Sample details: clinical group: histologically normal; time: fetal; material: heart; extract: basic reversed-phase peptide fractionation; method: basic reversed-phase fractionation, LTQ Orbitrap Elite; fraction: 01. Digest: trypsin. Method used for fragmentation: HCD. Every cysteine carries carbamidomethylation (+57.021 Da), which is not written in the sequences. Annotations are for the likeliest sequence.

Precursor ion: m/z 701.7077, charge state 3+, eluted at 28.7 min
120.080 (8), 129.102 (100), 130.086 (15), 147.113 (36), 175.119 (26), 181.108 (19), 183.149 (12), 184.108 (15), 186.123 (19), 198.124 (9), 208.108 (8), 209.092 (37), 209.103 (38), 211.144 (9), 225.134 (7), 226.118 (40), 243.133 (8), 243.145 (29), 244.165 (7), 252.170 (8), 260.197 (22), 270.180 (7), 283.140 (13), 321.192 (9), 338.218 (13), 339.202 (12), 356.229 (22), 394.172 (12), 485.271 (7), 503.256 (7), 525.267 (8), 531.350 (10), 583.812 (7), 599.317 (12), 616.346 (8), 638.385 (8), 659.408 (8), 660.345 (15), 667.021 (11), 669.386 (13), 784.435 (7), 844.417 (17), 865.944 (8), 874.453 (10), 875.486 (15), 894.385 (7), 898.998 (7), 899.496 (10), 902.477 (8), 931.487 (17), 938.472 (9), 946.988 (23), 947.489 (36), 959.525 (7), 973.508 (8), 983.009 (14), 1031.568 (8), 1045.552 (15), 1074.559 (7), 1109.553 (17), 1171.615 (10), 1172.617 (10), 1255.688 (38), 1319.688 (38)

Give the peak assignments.
m/z 147.113: y1
m/z 260.197: y2
m/z 531.350: y5
m/z 659.408: y6
m/z 875.486: y8
m/z 1109.553: y10
m/z 1319.688: y12
m/z 660.345: y12++
m/z 874.453: y16++
m/z 243.145: b2
m/z 356.229: b3
m/z 485.271: b4
m/z 599.317: b5
m/z 784.435: b7
m/z 129.102: y1-H2O
m/z 130.086: y1-NH3
m/z 503.256: y9-NH3++
m/z 1045.552: y10-CH4SO
m/z 1255.688: y12-CH4SO
m/z 865.944: y16-NH3++
m/z 225.134: b2-H2O
m/z 226.118: b2-NH3
m/z 338.218: b3-H2O
m/z 339.202: b3-NH3

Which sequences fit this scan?
NKLENGKPLSM[Oxidation]SEQTGLLK
Estimated probability: 99%

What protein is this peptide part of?
Zinc finger E-box-binding homeobox 2 (ZEB2, O60315), residues 371 to 389.

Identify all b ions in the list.
b2, b3, b4, b5 and b7.

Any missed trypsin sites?
1 in total, after K2.